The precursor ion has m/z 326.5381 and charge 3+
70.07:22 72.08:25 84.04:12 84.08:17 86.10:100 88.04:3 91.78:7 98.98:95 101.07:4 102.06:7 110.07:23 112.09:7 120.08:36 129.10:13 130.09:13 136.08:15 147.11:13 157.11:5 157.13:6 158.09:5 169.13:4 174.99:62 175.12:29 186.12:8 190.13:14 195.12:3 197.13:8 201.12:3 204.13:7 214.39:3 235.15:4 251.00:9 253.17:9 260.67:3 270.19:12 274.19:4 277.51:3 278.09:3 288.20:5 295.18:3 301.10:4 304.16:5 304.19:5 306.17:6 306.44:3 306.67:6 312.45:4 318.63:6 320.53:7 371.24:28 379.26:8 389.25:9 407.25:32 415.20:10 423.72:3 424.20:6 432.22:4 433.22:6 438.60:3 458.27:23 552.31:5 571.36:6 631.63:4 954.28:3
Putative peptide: RLHLSPVR
Match confidence: firm
Next best: none in contention
PTMs: none | Formula: C43H76N16O10 | Theoretical neutral mass: 976.5930 Da | Matched intensity: 47% | Bonds covered: 6 of 7 | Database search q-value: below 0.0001 | Protein: Alpha-2-macroglobulin receptor-associated protein (Lrpap1, P55302) | Residues: 71-78 | Precursor neutral mass: 976.592 Da | Order taken from the database: R1-L2
Fragment annotation: 70.07 is imm(P); 72.08 is imm(V); 86.10 is imm(L/I); 110.07 is imm(H); 112.09 is imm(R-NH3); 157.11 is y1-H2O; 158.09 is y1-NH3; 169.13 is internal PV-CO; 175.12 is y1; 186.12 is y3++; 195.12 is b3-H2O++; 197.13 is internal PV; 201.12 is internal LS; 204.13 is b3++; 253.17 is b2-NH3; 260.67 is b4++; 270.19 is b2; 274.19 is y2; 295.18 is b5-H2O++; 304.19 is b5++; 320.53 is parent-H2O+++; 371.24 is y3; 379.26 is a3; 407.25 is b3; 458.27 is y4; 571.36 is y5

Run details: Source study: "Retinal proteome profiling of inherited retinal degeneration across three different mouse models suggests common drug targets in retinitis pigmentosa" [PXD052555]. Species sampled: Mus musculus. Recorded for this sample: material: retina; genotype: Pde6b rd10 homozygous; health: retinitis pigmentosa model; time: postnatal day 38; setting: dark rearing to postnatal day 28, then cyclic light rearing for 9 days; sex: male. Enzyme: trypsin. Instrument: Q Exactive, HCD.